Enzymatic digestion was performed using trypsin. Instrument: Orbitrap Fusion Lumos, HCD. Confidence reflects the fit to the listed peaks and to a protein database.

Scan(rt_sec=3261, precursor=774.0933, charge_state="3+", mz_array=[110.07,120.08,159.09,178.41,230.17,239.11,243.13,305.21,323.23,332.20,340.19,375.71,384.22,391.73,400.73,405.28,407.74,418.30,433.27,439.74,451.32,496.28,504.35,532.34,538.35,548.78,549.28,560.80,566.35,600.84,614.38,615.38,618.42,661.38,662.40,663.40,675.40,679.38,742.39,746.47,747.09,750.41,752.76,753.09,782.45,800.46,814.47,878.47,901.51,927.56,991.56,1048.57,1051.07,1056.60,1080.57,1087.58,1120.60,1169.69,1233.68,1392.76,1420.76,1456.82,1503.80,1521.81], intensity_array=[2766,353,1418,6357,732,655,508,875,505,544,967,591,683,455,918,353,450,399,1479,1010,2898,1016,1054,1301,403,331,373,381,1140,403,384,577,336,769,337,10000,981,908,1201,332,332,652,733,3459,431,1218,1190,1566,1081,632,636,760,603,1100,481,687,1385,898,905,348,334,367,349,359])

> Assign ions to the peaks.
451.32: y(1) +K[+304.2071], 566.35: y(2) +D, 663.40: y(3) +P, 332.20: y(3) 2+, 800.46: y(4) +H, 400.73: y(4) 2+, 901.51: y(5) +T, 1087.58: y(6) +W, 600.84: y(7) 2+ +L, 433.27: b(1) +[+304.2071]-Q, 532.34: b(2) +V, 679.38: b(3) +M[+15.9949], 750.41: b(4) +A, 878.47: b(5) +Q, 991.56: b(6) +I, 1120.60: b(7) +E, 1233.68: b(8) +L, 782.45: y(4)-H2O, 391.73: y(4)-H2O 2+, 615.38: b(3)-CH4SO, 814.47: b(5)-CH4SO, 927.56: b(6)-CH4SO, 1056.60: b(7)-CH4SO, 1169.69: b(8)-CH4SO, 1456.82: b(10)-CH4SO, 405.28: a(1), 504.35: a(2), 752.76: p-CH4SO 3+, 239.11: internal-TH, 243.13: internal-IE, 110.07: Imm-H, 159.09: Imm-W, 305.21: whole tag

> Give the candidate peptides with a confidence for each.
  [+304.2071]-QVM[+15.9949]AQIELWTHPDK[+304.2071] (99%)

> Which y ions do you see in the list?
y1, y2, y3, y4, y5, y6 and y7.

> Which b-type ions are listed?
b1, b2, b3, b4, b5, b6, b7 and b8.

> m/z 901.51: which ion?
What appears at m/z 901.51 is y(5), namely the last 5 residues (THPDK), charge 1+.

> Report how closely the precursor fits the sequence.
The expected m/z is 774.0920, making the error +1.7 ppm.